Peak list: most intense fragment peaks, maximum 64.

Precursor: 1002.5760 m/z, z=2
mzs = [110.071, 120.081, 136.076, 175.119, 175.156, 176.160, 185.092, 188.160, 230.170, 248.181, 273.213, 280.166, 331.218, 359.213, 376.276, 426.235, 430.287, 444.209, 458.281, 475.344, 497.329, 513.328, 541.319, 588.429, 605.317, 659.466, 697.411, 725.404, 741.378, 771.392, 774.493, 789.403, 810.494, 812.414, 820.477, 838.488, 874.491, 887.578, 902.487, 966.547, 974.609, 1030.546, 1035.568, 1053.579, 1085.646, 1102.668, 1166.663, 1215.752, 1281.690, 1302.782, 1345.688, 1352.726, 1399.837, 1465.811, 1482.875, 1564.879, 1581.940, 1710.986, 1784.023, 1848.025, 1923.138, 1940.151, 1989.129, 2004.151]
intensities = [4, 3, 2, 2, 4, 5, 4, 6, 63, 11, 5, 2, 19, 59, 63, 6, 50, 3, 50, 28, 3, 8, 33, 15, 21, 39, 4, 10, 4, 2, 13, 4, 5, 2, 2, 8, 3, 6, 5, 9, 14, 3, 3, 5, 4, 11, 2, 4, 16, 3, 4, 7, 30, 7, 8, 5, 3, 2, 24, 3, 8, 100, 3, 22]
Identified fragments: 376.276 -> y1; 475.344 -> y2; 588.429 -> y3; 659.466 -> y4; 774.493 -> y5; 887.578 -> y6; 974.609 -> y7; 1102.668 -> y8; 1215.752 -> y9; 1302.782 -> y10; 1399.837 -> y11; 359.213 -> b1; 458.281 -> b2; 605.317 -> b3; 789.403 -> b5; 902.487 -> b6; 1030.546 -> b7; 1345.688 -> b10; 1085.646 -> y8-NH3; 1482.875 -> y12-CH4SO; 1581.940 -> y13-CH4SO; 541.319 -> b3-CH4SO; 725.404 -> b5-CH4SO; 771.392 -> b5-H2O; 838.488 -> b6-CH4SO; 966.547 -> b7-CH4SO; 1053.579 -> b8-CH4SO; 1166.663 -> b9-CH4SO; 1281.690 -> b10-CH4SO; 1352.726 -> b11-CH4SO; 1465.811 -> b12-CH4SO; 1564.879 -> b13-CH4SO; 331.218 -> a1; 430.287 -> a2; 874.491 -> a6; 2004.151 -> precursor; 185.092 -> internal PS; 426.235 -> internal PSIQ; 444.209 -> internal QSLD; 230.170 -> cleaved tag
Candidate: [TMT6plex]-EVM[Oxidation]PSIQSLDALVK[TMT6plex] - very strong
PTMs: a TMT 6/10/11-plex tag on the N-terminus, oxidation on M3 and a TMT 6/10/11-plex tag on K14
Theoretical neutral mass: 2003.1379 Da
Matched intensity: 75%
Bond coverage: 13 of 13
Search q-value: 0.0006
Measured neutral mass: 2003.137 Da
Residues the ladder does not order: none

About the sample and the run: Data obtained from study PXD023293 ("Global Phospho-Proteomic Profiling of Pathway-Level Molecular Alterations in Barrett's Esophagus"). The sample under study is from Homo sapiens. Recorded for this sample: material: esophageal biopsy; multiplexed: Barrett's esophagus, paired adjacent normal and non-Barrett's control biopsies. The digesting enzyme was trypsin. Instrument: Q Exactive HF-X. Multiply charged fragments may be listed at their singly charged m/z, since the data were charge-deconvoluted.